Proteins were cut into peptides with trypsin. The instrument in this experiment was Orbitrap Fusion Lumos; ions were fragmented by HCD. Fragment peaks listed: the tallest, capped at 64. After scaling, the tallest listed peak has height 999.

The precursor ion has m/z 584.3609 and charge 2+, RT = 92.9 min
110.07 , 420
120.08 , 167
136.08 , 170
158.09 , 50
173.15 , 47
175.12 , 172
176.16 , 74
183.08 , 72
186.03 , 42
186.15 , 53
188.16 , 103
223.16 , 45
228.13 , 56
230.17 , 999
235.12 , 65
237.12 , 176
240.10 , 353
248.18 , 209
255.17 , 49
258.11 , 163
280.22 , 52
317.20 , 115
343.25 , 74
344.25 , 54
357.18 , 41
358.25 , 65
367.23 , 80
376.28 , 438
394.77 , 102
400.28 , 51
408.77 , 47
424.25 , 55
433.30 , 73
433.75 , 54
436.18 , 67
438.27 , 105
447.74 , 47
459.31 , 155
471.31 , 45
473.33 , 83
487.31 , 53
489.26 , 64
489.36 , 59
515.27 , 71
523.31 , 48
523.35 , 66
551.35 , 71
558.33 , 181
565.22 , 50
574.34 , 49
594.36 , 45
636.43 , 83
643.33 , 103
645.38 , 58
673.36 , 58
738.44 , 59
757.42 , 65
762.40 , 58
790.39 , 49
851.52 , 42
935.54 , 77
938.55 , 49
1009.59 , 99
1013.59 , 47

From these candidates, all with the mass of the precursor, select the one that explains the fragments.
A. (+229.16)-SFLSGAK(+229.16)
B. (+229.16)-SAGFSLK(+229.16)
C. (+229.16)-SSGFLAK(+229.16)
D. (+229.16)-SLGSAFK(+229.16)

D, (+229.16)-SLGSAFK(+229.16). b and y ions matched: 3 for A, 4 for B, 3 for C and 8 for D.

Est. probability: 99%
Assigned peaks: 376.28 [y1], 523.35 [y2], 738.44 [y5], 851.52 [y6], 317.20 [b1], 487.31 [b3], 574.34 [b4], 645.38 [b5], 459.31 [a3], 120.08 [imm. F], 230.17 [tag ion]